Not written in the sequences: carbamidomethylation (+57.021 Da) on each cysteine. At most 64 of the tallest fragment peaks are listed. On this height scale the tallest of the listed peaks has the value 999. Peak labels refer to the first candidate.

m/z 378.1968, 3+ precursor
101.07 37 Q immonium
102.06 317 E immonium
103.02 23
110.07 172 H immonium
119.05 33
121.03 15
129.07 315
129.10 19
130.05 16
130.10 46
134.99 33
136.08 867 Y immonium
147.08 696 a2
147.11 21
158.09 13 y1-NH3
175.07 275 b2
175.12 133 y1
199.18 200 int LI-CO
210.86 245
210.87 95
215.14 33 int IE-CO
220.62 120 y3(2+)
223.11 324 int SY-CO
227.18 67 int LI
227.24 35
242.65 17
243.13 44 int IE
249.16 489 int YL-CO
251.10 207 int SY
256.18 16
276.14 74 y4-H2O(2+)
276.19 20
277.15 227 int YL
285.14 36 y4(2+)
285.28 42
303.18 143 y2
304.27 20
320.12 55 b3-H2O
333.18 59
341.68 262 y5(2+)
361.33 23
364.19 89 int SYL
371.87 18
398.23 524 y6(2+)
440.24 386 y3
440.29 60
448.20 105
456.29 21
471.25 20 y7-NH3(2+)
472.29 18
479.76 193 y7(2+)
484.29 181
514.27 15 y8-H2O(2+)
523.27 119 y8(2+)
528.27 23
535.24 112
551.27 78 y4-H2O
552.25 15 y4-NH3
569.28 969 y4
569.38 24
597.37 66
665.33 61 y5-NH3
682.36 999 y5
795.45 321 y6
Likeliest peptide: SSYLIEHQR
Assignment confidence: likely
Next best: SSYLIQ[Deamidated]HQR [unlikely]
Observed mass: 1131.569 Da

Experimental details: Organism: Homo sapiens. Recorded for this sample: strain: U2OS; material: cells; extract: SUMO-modified peptides enriched; method: Q Exactive HF, fractionated; fraction: fraction 2. The method of fragmentation was HCD.